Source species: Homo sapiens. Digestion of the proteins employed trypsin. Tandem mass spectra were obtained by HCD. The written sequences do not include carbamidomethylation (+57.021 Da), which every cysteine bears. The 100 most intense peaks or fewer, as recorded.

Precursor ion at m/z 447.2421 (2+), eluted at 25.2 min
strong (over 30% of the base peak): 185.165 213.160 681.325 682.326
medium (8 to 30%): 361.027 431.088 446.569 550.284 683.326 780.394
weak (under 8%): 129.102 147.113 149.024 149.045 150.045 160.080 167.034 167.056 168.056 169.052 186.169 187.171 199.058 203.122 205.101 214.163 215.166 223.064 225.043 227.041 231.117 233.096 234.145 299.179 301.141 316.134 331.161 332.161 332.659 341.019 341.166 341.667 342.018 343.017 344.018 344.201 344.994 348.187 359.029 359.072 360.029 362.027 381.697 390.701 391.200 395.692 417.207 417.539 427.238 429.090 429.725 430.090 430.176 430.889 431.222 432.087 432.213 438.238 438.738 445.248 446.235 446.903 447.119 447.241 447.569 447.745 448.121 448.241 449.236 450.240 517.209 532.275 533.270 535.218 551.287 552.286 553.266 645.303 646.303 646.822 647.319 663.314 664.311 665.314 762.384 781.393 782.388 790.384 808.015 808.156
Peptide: LVMTTNSK, secure, 99%
PTMs: none; Calculated mass: 892.4688 Da; Explained intensity: 72%; Bond coverage: 7 of 7; Measured neutral mass: 892.470 Da; Residues whose order the peaks leave open: none
Annotated peaks: 129.102 y1-H2O; 147.113 y1; 185.165 a2; 186.169 a2 isotope; 187.171 a2 2nd isotope; 203.122 internal VM-CO; 205.101 internal MT-CO; 213.160 b2; 214.163 b2 isotope; 215.166 b2 2nd isotope; 231.117 internal VM; 233.096 internal MT; 234.145 y2; 331.161 y3-NH3; 332.161 y6-H2O^2; 332.659 y6-H2O^2 isotope; 341.166 y6^2; 341.667 y6^2 isotope; 344.201 b3; 348.187 y3; 381.697 y7-H2O^2; 390.701 y7^2; 391.200 y7^2 isotope; 427.238 b4-H2O; 431.222 y4-H2O; 432.213 y4-NH3; 438.238 p-H2O^2; 438.738 p-H2O^2 isotope; 445.248 b4; 447.241 p^2; 447.745 p^2 isotope; 449.236 y4; 450.240 y4 isotope; 532.275 y5-H2O; 550.284 y5; 551.287 y5 isotope; 552.286 y5 2nd isotope; 663.314 y6-H2O; 681.325 y6; 682.326 y6 isotope; 683.326 y6 2nd isotope; 762.384 y7-H2O; 780.394 y7; 781.393 y7 isotope